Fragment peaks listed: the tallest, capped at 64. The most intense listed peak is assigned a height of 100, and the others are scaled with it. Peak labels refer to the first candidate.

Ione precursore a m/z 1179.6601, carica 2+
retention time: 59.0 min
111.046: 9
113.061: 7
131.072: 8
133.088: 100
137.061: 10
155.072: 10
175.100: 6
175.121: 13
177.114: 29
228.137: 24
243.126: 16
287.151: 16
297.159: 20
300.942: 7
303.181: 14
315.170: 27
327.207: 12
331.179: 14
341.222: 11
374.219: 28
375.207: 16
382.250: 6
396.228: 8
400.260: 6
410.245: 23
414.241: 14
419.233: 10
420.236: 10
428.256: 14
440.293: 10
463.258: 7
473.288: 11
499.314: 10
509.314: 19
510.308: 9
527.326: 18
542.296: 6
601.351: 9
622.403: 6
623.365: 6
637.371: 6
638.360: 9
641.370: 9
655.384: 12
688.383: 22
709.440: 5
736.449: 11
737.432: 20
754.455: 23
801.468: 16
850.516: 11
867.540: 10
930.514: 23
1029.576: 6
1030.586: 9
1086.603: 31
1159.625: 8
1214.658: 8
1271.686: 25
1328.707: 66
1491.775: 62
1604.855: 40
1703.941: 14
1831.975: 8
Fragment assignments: 175.12 -> y1+ | 228.14 -> b2+ | 297.16 -> b3-H2O+ | 303.18 -> y2+ | 315.17 -> b3+ | 327.21 -> int. VQV | 341.22 -> int. IVQ | 374.22 -> y3+ | 400.26 -> a4+ | 410.25 -> b4-H2O+ | 414.24 -> int. NSIV | 428.26 -> b4+ | 440.29 -> int. IVQV | 473.29 -> y4+ | 509.31 -> b5-H2O+ | 527.33 -> b5+ | 601.35 -> y5+ | 637.37 -> b6-H2O+ | 638.36 -> b6-NH3+ | 655.38 -> b6+ | 688.38 -> y6+ | 736.45 -> b7-H2O+ | 737.43 -> b7-NH3+ | 754.46 -> b7+ | 801.47 -> y7+ | 850.52 -> b8-NH3+ | 867.54 -> b8+ | 930.51 -> y8+ | 1029.58 -> y9+ | 1086.60 -> y10+ | 1214.66 -> y11+ | 1271.69 -> y12+ | 1328.71 -> y13+ | 1491.78 -> y14+ | 1604.86 -> y15+ | 1703.94 -> y16+ | 1831.98 -> y17+
What it could be:
1. LNSIVQVIYGGQGVELSQVAQR: confident
Modifications: none
Calculated mass: 2357.2703 Da
Intensity explained: 66%
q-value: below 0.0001
Precursor neutral mass: 2357.306 Da
Order not fixed by the main ion series: L1-N2

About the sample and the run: Recorded for this sample: material: bacterial cells; medium: meat simulation medium; time: exponential growth phase. Digestion enzyme: trypsin. Which instrument and fragmentation? Q Exactive HF-X and HCD.